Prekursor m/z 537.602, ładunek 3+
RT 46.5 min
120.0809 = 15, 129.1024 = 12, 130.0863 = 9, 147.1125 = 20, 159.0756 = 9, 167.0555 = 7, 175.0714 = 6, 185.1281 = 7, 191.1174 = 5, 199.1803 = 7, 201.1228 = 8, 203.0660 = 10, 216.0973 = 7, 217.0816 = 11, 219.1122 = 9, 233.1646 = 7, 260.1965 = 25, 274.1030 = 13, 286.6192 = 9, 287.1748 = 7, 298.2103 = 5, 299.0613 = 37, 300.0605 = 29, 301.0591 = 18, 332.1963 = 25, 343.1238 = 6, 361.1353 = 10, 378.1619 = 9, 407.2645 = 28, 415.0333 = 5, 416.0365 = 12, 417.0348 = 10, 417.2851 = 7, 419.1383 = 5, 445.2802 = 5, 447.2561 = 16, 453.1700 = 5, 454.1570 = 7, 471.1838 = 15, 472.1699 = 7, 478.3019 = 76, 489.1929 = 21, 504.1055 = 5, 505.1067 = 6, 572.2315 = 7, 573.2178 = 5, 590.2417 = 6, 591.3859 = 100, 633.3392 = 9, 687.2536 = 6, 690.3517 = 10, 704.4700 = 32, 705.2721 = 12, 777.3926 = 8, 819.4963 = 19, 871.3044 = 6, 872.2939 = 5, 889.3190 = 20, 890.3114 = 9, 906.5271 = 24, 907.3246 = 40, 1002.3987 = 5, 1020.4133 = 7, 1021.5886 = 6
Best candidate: TGDSQTDSDIIAFIK
Match confidence: 99%
Theoretical neutral mass: 1609.7835 Da
Matched intensity: 71%
Backbone bonds with an ion: 13 of 14
Measured neutral mass: 1609.784 Da
Peak assignments:
120.0809 = 15 = immonium F, 129.1024 = 12 = y1-H2O+, 130.0863 = 9 = y1-NH3+, 147.1125 = 20 = y1+, 159.0756 = 9 = b2+, 167.0555 = 7 = n/a, 175.0714 = 6 = int. DS-CO, 185.1281 = 7 = int. IA, 191.1174 = 5 = int. AF-CO, 199.1803 = 7 = n/a, 201.1228 = 8 = n/a, 203.0660 = 10 = int. DS, 216.0973 = 7 = int. SQ, 217.0816 = 11 = int. TD, 219.1122 = 9 = int. AF, 233.1646 = 7 = n/a, 260.1965 = 25 = y2+, 274.1030 = 13 = b3+, 286.6192 = 9 = n/a, 287.1748 = 7 = n/a, 298.2103 = 5 = int. IIA, 299.0613 = 37 = n/a, 300.0605 = 29 = n/a, 301.0591 = 18 = n/a, 332.1963 = 25 = int. IAF, 343.1238 = 6 = b4-H2O+, 361.1353 = 10 = b4+, 378.1619 = 9 = n/a, 407.2645 = 28 = y3+, 415.0333 = 5 = n/a, 416.0365 = 12 = n/a, 417.0348 = 10 = n/a, 417.2851 = 7 = n/a, 419.1383 = 5 = int. TDSD, 445.2802 = 5 = int. IIAF, 447.2561 = 16 = n/a, 453.1700 = 5 = n/a, 454.1570 = 7 = n/a, 471.1838 = 15 = b5-H2O+, 472.1699 = 7 = b5-NH3+, 478.3019 = 76 = y4+, 489.1929 = 21 = b5+, 504.1055 = 5 = n/a, 505.1067 = 6 = n/a, 572.2315 = 7 = b6-H2O+, 573.2178 = 5 = b6-NH3+, 590.2417 = 6 = b6+, 591.3859 = 100 = y5+, 633.3392 = 9 = n/a, 687.2536 = 6 = b7-H2O+, 690.3517 = 10 = n/a, 704.4700 = 32 = y6+, 705.2721 = 12 = b7+, 777.3926 = 8 = n/a, 819.4963 = 19 = y7+, 871.3044 = 6 = n/a, 872.2939 = 5 = n/a, 889.3190 = 20 = b9-H2O+, 890.3114 = 9 = n/a, 906.5271 = 24 = y8+, 907.3246 = 40 = b9+, 1002.3987 = 5 = b10-H2O+, 1020.4133 = 7 = b10+, 1021.5886 = 6 = n/a

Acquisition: Sample from Homo sapiens. Fragmentation was done with HCD.